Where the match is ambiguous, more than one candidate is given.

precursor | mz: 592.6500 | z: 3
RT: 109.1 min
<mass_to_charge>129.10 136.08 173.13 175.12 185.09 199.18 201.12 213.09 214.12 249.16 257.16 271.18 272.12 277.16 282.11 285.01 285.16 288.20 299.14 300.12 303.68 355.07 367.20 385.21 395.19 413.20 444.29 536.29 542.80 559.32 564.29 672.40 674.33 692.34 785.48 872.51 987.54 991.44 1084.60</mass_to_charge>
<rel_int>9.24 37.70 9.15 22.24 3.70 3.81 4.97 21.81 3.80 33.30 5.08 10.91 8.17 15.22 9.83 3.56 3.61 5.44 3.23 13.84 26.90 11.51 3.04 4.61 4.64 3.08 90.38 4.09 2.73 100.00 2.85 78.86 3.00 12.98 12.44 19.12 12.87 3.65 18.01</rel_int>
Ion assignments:
136.08 imm. Y
173.13 int. SL-CO
175.12 y1
185.09 int. PD-CO
201.12 int. SL
213.09 int. PD
214.12 int. GVG
249.16 a2
271.18 y2-NH3
272.12 int. DGV
277.16 b2
282.11 int. PDS-H2O
285.16 int. GVGA
288.20 y2
300.12 int. PDS
385.21 int. IDGV
413.20 int. PDSL
444.29 y4
536.29 a5
542.80 y10++
559.32 y5
564.29 b5
672.40 y6
674.33 b7-H2O
692.34 b7
785.48 y7
872.51 y8
987.54 y9
991.44 b10
1084.60 y10
Top candidate: YLMGVGAPDSLIDGVIR
Confidence: 99%
Modified residues: none | Calculated mass: 1774.9288 Da | Mass error: -0.3 ppm | Intensity explained: 89% | Protein match: Queuine tRNA-ribosyltransferase (tgt, Q8DVZ3) | Species: Streptococcus mutans | Neutral mass: 1774.928 Da | Residues whose order the peaks leave open: Y1-L2, M3-V5, G6-A7, G14-V15

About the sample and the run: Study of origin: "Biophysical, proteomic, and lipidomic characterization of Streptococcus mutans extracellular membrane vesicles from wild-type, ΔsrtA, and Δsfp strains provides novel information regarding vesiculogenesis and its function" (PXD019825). This one is from Streptococcus mutans serotype C. Conditions of this sample: material: cytoplasmic membrane; medium: Terleckyj defined medium; genotype: wild type. Digest: trypsin. The data come from Q Exactive HF.